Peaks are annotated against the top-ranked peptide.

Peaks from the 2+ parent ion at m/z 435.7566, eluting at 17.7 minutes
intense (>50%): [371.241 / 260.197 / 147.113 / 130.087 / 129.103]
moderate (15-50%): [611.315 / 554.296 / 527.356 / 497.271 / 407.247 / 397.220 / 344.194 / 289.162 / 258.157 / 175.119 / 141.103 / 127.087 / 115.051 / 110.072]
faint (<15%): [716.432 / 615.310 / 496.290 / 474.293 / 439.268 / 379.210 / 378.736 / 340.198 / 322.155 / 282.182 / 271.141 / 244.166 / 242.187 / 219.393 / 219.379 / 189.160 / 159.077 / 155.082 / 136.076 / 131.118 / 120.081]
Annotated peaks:
147.113 → y1
260.197 → y2
474.293 → y4
716.432 → y5
407.247 → y6^2+
155.082 → b2
397.220 → b3
496.290 → b4
611.315 → b5
129.103 → y1-H2O
130.087 → y1-NH3
242.187 → y2-H2O
379.210 → b3-H2O
127.087 → a2
340.198 → internal PK(+114.04)
439.268 → internal PK(+114.04)V
554.296 → internal PK(+114.04)VD
Candidate: GPK(+114.04)VDIK (0.99)
PTMs: a diglycine remnant of ubiquitin on K3 | Elemental formula: C38H67N11O12 | Calculated mass: 869.4971 Da | Error: +1.8 ppm | Explained intensity: 57% | Protein match: Neuroblast differentiation-associated protein AHNAK (AHNAK, Q09666) | Organism: Homo sapiens

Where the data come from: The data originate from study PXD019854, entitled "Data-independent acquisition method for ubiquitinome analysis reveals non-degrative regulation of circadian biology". The sample comes from Homo sapiens. Experimental condition: strain: U2OS; material: cells; treatment: MG132 (proteasome inhibitor); dose: 10 µM; time: 4 h; medium: DMEM with 10% fetal bovine serum; extract: diGly (K-ε-GG) antibody enrichment; fraction: pool P1. The digesting enzyme was trypsin. Instrument and fragmentation method: Q Exactive, HCD.